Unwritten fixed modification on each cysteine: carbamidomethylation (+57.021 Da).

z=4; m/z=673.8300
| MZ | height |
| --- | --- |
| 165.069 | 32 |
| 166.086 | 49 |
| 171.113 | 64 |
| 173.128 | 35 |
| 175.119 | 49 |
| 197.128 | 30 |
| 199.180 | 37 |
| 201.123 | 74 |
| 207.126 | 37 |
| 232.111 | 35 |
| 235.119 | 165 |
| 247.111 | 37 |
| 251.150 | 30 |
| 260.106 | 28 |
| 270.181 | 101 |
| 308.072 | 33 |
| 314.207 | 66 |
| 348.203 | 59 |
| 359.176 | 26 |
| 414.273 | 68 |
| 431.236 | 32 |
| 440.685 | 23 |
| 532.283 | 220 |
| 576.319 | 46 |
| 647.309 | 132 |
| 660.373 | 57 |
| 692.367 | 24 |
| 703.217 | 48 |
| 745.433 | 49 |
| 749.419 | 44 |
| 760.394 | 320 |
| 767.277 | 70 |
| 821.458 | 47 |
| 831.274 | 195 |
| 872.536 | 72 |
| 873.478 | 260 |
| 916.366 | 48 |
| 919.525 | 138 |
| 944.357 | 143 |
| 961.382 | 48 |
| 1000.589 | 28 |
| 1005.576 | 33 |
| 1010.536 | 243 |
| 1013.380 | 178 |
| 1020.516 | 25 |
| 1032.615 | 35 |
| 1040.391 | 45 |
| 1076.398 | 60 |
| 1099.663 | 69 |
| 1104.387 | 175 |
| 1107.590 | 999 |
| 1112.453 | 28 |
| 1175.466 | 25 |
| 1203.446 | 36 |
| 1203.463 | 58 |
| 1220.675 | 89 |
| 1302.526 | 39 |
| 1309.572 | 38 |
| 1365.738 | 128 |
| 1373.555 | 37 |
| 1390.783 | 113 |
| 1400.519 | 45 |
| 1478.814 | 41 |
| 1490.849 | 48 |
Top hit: M(ox)CEEHQLCVVAVLPHILDTGAAGR
Assignment confidence: 99%
Competing matches: n/a
Calculated mass: 2691.2931 Da; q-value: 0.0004
Fragment annotation: 171.113 is internal-VA | 175.119 is y1 | 207.126 is internal-PH-CO | 232.111 is internal-CV-CO | 235.119 is internal-PH | 251.150 is internal-HI | 260.106 is internal-CV | 270.181 is internal-VVA | 308.072 is b2 | 348.203 is internal-LPH | 359.176 is internal-CVV | 431.236 is y5 | 532.283 is y6 | 647.309 is y7 | 660.373 is y13++ | 703.217 is b5 | 745.433 is y15++ | 760.394 is y8 | 767.277 is b6-CH4SO | 831.274 is b6 | 873.478 is y9 | 916.366 is a7 | 944.357 is b7 | 1010.536 is y10 | 1040.391 is b8-CH4SO | 1076.398 is a8 | 1104.387 is b8 | 1107.590 is y11 | 1175.466 is a9 | 1203.463 is b9 | 1220.675 is y12 | 1302.526 is b10 | 1309.572 is b11-CH4SO | 1373.555 is b11 | 1390.783 is y14

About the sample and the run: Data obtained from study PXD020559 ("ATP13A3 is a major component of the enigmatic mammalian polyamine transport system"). Species of origin: Cricetulus griseus. Sample conditions: strain: CHO cells; material: cells; extract: membrane fraction. Digested with trypsin. Instrument | Q Exactive HF. Note that fragments of known charge are reported as if singly charged.